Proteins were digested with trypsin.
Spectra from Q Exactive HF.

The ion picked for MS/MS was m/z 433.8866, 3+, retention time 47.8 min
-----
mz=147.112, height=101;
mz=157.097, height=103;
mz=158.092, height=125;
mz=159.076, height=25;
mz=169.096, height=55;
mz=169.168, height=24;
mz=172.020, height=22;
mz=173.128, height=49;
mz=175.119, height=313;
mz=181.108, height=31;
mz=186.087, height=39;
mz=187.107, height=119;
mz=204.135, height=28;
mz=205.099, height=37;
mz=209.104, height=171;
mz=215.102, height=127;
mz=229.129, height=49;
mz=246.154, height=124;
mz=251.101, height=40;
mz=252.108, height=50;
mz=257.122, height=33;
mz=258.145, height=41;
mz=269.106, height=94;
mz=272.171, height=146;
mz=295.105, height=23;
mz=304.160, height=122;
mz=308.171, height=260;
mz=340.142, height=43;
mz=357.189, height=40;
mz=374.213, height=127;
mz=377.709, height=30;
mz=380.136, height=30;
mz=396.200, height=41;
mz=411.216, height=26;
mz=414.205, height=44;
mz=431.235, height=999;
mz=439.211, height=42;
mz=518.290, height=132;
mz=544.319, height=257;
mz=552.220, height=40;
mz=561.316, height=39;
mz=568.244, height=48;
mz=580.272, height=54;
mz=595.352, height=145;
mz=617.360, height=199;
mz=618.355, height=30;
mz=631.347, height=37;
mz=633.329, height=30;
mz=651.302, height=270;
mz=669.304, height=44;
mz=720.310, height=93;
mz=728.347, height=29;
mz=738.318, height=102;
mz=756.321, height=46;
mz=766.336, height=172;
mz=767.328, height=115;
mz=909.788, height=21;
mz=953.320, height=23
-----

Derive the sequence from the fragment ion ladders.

Precursor: m/z 433.8866; charge: 3+; neutral mass: 1298.638 Da.

y-ion series, C-terminus onward, starting at 19.018 (water plus a proton):
y1 175.119: +156.101 = R
y2 246.154: +71.035 = A
y3 374.213: +128.059 = Q
y4 431.235: +57.022 = G
y5 544.319: +113.084 = L/I
y6 631.347: +87.028 = S
Step from the last y ion to MH+: 668.30 = a stretch that the mass alone does not identify

For the b series, read from the N-terminus and start from a proton (1.007):
b? 308.171: +307.164 = a stretch that the mass alone does not identify
b? 439.211: +131.040 = M
b? 568.244: +129.033 = E
b? 669.304: +101.060 = T
b? 756.321: +87.017 = S

Result: [307.164]METSLGQAR, incomplete where a mass is shown. Mass does not tell L from I, so L stands for either.

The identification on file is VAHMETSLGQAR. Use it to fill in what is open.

VAH weighs 307.164, for the gap of 307.164.
Its calculated mass is 1298.640 Da, and the precursor gives 1298.638.

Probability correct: 99%
Marked peaks:
- y1-NH3, 158.092
- y1, 175.119
- internal AH-CO, 181.108
- internal GQ, 186.087
- internal AH, 209.104
- y2-NH3, 229.129
- y2, 246.154
- internal GQA, 257.122
- internal SLG, 258.145
- internal HM, 269.106
- b3, 308.171
- internal AHM, 340.142
- y3-NH3, 357.189
- y3, 374.213
- a4, 411.216
- y4-NH3, 414.205
- y4, 431.235
- b4, 439.211
- y5, 544.319
- b5, 568.244
- y6, 631.347
- b6, 669.304
- b7-H2O, 738.318
- b7, 756.321